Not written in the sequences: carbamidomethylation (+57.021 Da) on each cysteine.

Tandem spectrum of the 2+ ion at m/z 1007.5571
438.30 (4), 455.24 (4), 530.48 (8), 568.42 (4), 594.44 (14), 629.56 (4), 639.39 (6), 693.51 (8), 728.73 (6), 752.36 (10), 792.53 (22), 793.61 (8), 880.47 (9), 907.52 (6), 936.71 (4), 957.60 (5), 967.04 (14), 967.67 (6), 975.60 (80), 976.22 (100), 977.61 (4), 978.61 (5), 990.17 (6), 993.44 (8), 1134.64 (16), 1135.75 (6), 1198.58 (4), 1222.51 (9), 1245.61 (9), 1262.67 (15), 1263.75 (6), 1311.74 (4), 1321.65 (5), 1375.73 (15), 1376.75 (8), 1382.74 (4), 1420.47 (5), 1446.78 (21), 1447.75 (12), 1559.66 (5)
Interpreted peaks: y5 594.44 | y6 +V 693.51 | y7 +V 792.53 | y8 +D 907.52 | y10 +LN 1134.64 | y11 +Q 1262.67 | y12 +L 1375.73 | y13 +A 1446.78 | y17++ 936.71 | b5 455.24 | b6 +I 568.42 | b7 +A 639.39 | b8 +L 752.36 | b9 +Q 880.47 | b10 +L 993.44 | b12 +ND 1222.51 | b13 +V 1321.65 | y11-NH3 1245.61 | b5-NH3 438.30 | b10-H2O 975.60 | y7 iso1 793.61 | y10 iso1 1135.75 | y11 iso1 1263.75 | y12 iso1 1376.75 | y13 iso1 1447.75
Shortlist:
- AALQAIALQLNDVVGSM[+15.9949]KR - near certain
Modified residues: oxidation on M17; Precursor error: -2.2 ppm; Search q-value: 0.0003; Source protein: Glycerol kinase, glycosomal (GK, Q9NJP9); Position in protein: 390-408; Taxon: Trypanosoma brucei; Precursor neutral mass: 2013.100 Da

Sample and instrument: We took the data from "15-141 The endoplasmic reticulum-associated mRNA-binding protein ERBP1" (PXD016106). The sample originates from Trypanosoma brucei. Sample conditions: material: bloodstream-form cells, affinity-purified protein complexes; extract: tandem affinity purification eluate. The proteins had been digested by trypsin. Instrument used: LTQ Orbitrap. Fragmentation used: CID. MS2 resolution: low (0.5 m/z tolerance).